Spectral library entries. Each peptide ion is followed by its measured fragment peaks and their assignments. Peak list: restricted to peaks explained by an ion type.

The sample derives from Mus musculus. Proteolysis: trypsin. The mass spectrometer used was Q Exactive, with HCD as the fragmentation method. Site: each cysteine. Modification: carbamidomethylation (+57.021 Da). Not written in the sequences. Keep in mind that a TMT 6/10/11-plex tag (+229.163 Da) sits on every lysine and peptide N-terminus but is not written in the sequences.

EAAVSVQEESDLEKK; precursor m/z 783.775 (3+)
1374.661;9 b11
1177.724;5 y6
1043.555;5 b8
975.659;6 y4
914.516;7 b7
875.487;9 y11(2+)
862.577;5 y3
786.458;10 b6
778.106;7 precursor-NH3(3+)
768.444;11 b6-H2O
733.535;9 y2
687.389;26 b5
669.378;17 b5-H2O
653.883;5 y7(2+)
600.356;32 b4
589.364;10 y6(2+)
572.360;4 a4
545.846;4 y5(2+)
501.288;50 b3
488.335;55 y4(2+)
473.294;7 a3
431.794;4 y3(2+)
430.251;30 b2
402.255;4 a2
376.276;38 y1
367.271;19 y2(2+)
359.213;32 b1
331.219;16 a1
258.109;4 internal QE
230.171;100 intact tag
102.056;5 immonium E
101.072;5 immonium Q
Est. probability: 99%